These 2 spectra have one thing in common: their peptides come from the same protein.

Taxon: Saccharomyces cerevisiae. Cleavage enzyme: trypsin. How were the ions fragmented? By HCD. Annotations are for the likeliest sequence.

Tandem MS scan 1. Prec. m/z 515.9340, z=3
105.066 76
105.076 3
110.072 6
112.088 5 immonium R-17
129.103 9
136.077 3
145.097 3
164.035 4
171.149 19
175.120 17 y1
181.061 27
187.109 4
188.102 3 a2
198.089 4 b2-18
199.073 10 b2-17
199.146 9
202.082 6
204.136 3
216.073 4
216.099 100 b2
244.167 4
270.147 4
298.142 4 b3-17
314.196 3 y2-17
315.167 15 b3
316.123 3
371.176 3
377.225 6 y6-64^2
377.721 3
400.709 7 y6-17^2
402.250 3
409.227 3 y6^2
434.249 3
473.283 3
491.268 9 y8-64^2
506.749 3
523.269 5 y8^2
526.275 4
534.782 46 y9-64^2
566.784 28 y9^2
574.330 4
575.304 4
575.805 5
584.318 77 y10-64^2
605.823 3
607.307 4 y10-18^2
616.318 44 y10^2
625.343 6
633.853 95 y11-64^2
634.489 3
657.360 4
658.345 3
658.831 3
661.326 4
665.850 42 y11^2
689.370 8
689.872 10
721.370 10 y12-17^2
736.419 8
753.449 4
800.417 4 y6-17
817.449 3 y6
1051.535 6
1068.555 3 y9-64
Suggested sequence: SQVVSNNPEM[Oxidation]IRR 99%

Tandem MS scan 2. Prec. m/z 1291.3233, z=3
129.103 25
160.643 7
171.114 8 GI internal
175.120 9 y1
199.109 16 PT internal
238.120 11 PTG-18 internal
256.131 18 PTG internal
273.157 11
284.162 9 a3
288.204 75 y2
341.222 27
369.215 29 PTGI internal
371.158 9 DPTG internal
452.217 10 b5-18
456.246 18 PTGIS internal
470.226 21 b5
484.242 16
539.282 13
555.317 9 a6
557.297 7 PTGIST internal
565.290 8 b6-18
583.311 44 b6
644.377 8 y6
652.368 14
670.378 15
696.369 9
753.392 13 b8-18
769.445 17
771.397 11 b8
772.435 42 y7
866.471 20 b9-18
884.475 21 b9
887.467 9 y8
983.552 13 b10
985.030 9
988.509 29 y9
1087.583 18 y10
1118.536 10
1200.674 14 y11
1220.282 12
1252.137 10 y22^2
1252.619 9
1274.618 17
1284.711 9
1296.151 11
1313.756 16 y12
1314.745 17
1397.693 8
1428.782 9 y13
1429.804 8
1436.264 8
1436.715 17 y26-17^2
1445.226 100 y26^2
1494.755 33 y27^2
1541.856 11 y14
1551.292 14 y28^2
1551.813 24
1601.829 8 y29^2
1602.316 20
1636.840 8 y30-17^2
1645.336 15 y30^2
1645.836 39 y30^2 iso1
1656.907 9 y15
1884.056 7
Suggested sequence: VDPTGISTIVPMASHVDQTEHDLDILVTDQGLADLR 99%

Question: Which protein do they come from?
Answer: Acetyl-CoA hydrolase (ACH1, P32316).

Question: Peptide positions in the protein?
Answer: SQVVSNNPEMIRR (350-362), VDPTGISTIVPMASHVDQTEHDLDILVTDQGLADLR (419-454).

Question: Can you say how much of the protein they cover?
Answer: Covered residues: 49/526 (9%).